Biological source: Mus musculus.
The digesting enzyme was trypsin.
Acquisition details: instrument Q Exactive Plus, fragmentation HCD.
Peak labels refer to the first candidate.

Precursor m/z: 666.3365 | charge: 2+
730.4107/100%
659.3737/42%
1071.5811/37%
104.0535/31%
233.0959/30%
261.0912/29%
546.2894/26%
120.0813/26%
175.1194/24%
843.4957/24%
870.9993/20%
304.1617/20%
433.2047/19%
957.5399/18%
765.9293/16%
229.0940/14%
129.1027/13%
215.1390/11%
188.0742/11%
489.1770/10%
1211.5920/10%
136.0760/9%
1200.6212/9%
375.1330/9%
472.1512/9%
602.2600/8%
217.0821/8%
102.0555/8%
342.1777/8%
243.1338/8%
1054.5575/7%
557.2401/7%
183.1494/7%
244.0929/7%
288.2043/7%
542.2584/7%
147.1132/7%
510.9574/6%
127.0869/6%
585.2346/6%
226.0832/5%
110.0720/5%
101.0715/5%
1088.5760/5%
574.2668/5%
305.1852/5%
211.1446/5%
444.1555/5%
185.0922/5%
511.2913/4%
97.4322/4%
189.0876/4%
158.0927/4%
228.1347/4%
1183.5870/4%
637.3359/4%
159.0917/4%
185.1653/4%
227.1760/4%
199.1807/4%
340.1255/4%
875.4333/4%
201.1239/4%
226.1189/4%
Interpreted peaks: 175.1194 (y1+ +R), 304.1617 (y2+ +E), 433.2047 (y3+ +E), 546.2894 (y4+ +L), 659.3737 (y5+ +L), 730.4107 (y6+ +A), 843.4957 (y7+ +L), 957.5399 (y8+ +N), 1071.5811 (y9+ +N), 1200.6212 (y10+ +E), 261.0912 (b2+ +ME), 375.1330 (b3+ +N), 489.1770 (b4+ +N), 602.2600 (b5+ +L), 158.0927 (y1-NH3+), 1054.5575 (y9-NH3+), 1183.5870 (y10-NH3+), 472.1512 (b4-NH3+), 585.2346 (b5-NH3+), 233.0959 (a2+), 574.2668 (a5+), 199.1807 (internal LL-CO), 215.1390 (internal LE-CO), 226.0832 (internal EN-H2O), 227.1760 (internal LL), 228.1347 (internal NL), 229.0940 (internal NN), 243.1338 (internal LE), 244.0929 (internal EN), 342.1777 (internal NNL), 102.0555 (imm E), 104.0535 (imm M)
Shortlist:
1. MENNLALLEER	confident
Formula: C55H94N16O20S | Mass error: +2.5 ppm | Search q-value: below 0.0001 | Source protein: HAUS augmin-like complex subunit 8 (Haus8, Q99L00) | Measured neutral mass: 1330.658 Da | Order taken from the database: none